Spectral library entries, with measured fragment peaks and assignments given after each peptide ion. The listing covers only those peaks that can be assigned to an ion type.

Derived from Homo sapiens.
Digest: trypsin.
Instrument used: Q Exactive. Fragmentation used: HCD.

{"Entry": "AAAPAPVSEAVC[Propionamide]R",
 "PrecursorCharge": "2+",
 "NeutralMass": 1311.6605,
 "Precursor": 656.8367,
 "mz": [102.056, 115.087, 141.103, 143.082, 169.098, 169.134, 175.119, 197.129, 201.087, 214.119, 240.135, 311.173, 466.239, 519.274, 550.286, 560.317, 735.348, 834.415, 931.470, 1002.499, 1099.561],
 "intensity": [129, 175, 388, 400, 592, 290, 223, 172, 110, 161, 190, 131, 661, 142, 140, 181, 502, 164, 999, 155, 337],
 "assignment": ["imm E", "a2", "int. AP-CO", "b2", "int. AP", "int. PV-CO", "y1", "int. PV", "int. EA", "b3", "int. AAP", "b4", "y8 2+", "y4", "y10 2+", "b7-H2O", "y6", "y7", "y8", "y9", "y10"]}
Match confidence: confident

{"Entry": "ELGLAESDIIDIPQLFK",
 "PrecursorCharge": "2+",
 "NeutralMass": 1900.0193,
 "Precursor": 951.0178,
 "mz": [143.118, 147.113, 171.112, 185.129, 201.087, 215.138, 225.122, 226.118, 242.149, 243.134, 294.180, 300.155, 339.202, 371.192, 395.231, 407.267, 466.264, 632.376, 745.460, 860.487, 973.575, 1288.718, 1417.765, 1488.797],
 "intensity": [111, 229, 111, 88, 124, 221, 205, 195, 139, 122, 101, 231, 177, 80, 160, 111, 93, 999, 220, 191, 203, 185, 105, 137],
 "assignment": ["int. LG-CO", "y1", "int. LG", "int. LA", "int. AE", "a2", "b2-H2O", "int. PQ", "int. QL", "b2", "y2", "b3", "int. IPQ", "int. GLAE", "b4-H2O", "y3", "b5-H2O", "y5", "y6", "y7", "y8", "y11", "y12", "y13"]}
Match confidence: confident